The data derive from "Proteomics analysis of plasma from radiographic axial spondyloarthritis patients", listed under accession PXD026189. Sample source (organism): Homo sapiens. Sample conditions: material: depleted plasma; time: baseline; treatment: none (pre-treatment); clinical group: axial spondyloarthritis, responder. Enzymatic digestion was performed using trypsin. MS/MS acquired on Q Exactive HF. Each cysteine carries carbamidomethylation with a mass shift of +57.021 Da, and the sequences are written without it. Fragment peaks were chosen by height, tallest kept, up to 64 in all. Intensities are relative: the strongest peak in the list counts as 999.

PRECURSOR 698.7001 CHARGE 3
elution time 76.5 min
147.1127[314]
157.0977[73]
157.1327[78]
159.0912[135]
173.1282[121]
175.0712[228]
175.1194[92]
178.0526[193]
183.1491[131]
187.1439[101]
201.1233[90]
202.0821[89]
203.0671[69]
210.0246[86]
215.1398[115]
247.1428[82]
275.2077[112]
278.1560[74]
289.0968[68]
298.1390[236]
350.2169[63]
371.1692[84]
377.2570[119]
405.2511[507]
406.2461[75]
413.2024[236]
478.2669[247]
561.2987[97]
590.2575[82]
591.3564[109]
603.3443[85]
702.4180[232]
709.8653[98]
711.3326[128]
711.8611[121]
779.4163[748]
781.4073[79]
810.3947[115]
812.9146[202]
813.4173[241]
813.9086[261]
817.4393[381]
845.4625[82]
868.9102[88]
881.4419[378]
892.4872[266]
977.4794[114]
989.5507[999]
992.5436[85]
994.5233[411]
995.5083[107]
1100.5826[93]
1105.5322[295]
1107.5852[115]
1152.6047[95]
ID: KIYPTVN[Deamidated]CQPLGMISLMK, very strong
Molecular formula: C93H156N22O26S3
Mass error: +2.9 ppm
Matched intensity: 51%
Bond coverage: 12 of 17
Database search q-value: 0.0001
Neutral mass: 2093.078 Da
Annotation:
989.5507,y9
779.4163,y7
405.2511,b3
817.4393,b7
147.1127,y1
1105.5322,b9
892.4872,y8
478.2669,y4
413.2024,int(PTVN[Deamidated])
702.4180,b6
173.1282,int(TV-CO)
377.2570,a3
977.4794,b8
591.3564,y5
1100.5826,y10-NH3
201.1233,int(TV)
603.3443,b5
278.1560,y2
289.0968,int(CQ)